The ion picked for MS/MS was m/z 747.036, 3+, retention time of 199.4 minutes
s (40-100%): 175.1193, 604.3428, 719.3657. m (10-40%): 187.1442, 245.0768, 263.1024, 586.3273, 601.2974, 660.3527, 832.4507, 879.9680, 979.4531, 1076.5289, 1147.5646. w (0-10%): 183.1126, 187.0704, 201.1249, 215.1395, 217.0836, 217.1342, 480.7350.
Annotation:
- 175.1193: y1
- 604.3428: y6
- 719.3657: y7
- 832.4507: y8
- 1076.5289: y10
- 1147.5646: y11
- 979.4531: b9
- 586.3273: y6-H2O
- 601.2974: b6-H2O
- 187.0704: internal-EG
- 187.1442: internal-TL-CO
- 215.1395: internal-TL
- 217.0836: internal-DE-CO
- 245.0768: internal-DE
Top candidate: FATEGLMQTLADELDGTSAIR
Estimated confidence: 0.90
Theoretical neutral mass: 2238.0838 Da; Explained intensity: 83%; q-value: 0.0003; From protein: Probable short-chain dehydrogenase (PA3173, Q9HZ61); Protein positions: 171-191; Order not shown by the fragments: F1-T9, D12-E13, G16-I20

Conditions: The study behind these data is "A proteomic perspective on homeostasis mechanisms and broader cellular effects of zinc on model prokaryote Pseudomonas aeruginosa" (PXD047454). Source species: Pseudomonas aeruginosa PAO1. Sample conditions: material: cells; medium: M9 minimal medium; time: 16 h (mid-log phase). The protein sample was treated with trypsin for digestion. Acquisition instrument: Q Exactive.